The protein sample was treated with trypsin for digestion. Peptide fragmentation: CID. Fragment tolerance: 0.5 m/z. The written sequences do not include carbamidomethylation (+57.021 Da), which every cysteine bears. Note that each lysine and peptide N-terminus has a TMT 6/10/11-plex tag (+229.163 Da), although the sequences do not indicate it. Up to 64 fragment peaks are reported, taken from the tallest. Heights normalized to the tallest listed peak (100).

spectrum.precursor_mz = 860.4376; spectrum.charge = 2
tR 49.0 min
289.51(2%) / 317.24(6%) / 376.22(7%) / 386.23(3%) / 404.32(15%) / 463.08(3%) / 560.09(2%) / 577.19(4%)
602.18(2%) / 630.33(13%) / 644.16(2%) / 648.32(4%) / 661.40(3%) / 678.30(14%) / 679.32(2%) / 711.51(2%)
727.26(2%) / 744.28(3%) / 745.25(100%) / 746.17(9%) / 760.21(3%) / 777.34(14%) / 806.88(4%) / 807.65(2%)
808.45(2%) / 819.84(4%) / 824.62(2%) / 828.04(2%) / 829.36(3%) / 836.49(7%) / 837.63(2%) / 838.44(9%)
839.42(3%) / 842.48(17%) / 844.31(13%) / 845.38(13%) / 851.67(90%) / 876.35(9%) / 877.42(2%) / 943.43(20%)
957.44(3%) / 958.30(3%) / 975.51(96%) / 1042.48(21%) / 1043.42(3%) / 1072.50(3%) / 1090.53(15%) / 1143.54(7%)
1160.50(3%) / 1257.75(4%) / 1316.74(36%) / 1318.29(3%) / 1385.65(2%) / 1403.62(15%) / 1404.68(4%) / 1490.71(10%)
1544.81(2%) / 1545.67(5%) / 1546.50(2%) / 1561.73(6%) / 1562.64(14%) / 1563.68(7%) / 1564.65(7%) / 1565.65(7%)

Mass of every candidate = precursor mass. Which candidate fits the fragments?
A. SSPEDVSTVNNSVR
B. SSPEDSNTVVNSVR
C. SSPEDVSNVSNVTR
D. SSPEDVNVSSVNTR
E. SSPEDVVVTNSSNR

Select E (SSPEDVVVTNSSNR).

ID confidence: 99%
Annotated peaks: 463.08 y4 | 577.19 y5 | 678.30 y6 | 777.34 y7 | 876.35 y8 | 975.51 y9 | 1090.53 y10 | 1316.74 y12 | 1403.62 y13 | 317.24 b1 | 404.32 b2 | 630.33 b4 | 745.25 b5 | 844.31 b6 | 943.43 b7 | 1042.48 b8 | 1143.54 b9 | 1257.75 b10 | 1545.67 b13 | 957.44 y9-H2O | 1072.50 y10-H2O | 1385.65 y13-H2O | 386.23 b2-H2O | 727.26 b5-H2O | 851.67 precursor-H2O++ | 679.32 y6 13C | 746.17 b5 13C | 877.42 y8 13C | 1043.42 b8 13C | 1404.68 y13 13C | 1546.50 b13 13C